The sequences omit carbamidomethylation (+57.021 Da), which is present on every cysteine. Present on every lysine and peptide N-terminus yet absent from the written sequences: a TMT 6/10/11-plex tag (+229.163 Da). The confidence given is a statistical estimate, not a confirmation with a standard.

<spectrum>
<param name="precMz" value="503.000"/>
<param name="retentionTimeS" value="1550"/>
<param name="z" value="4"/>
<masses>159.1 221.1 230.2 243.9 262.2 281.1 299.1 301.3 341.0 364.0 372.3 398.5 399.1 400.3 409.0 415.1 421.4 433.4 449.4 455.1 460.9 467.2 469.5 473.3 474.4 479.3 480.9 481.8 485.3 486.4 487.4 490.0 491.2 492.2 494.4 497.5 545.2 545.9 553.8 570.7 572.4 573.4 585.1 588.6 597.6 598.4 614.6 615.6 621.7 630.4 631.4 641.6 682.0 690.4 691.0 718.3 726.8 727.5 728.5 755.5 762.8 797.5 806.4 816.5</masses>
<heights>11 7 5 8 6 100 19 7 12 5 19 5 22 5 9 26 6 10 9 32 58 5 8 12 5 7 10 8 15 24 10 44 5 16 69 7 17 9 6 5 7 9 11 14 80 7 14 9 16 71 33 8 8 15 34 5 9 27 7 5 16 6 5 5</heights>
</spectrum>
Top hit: AAEEWSQHINGASHSR (almost certain, 99%)
Modified residues: only the fixed ones
Elemental formula: C82[13C]4H130N27[15N]O28
Calculated monoisotopic mass: 2007.9714 Da
Explained intensity: 44%
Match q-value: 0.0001
Organism: Homo sapiens
Fragment ions:
159.1  imm. W
243.9  y4++
262.2  y2
301.3  b1
372.3  b2
399.1  y3
400.3  y3 isotope
421.4  y8++
460.9  y12+++
473.3  a3
480.9  y9-H2O++
486.4  y4
487.4  y4 isotope
490.0  y9++
553.8  y10++
585.1  b8++
597.6  y11++
630.4  b4
631.4  b4 isotope
641.6  b9++
690.4  y12++
726.8  b11++
816.5  b5

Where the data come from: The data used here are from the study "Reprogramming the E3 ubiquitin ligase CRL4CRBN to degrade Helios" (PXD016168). Sample species: Homo sapiens. Experimental condition: run type: fraction series; strain: Jurkat; material: cells; health: T-cell acute lymphoblastic leukemia cell line; time: 4 hours; tmt channels: vehicle (DMSO) x3, ALV1 1 µM, ALV2 1 µM; fraction: 21. The digestion used trypsin. Precursors were fragmented using CID; instrument: Orbitrap Fusion Lumos. Low-resolution MS/MS; allow 0.5 m/z on fragment masses.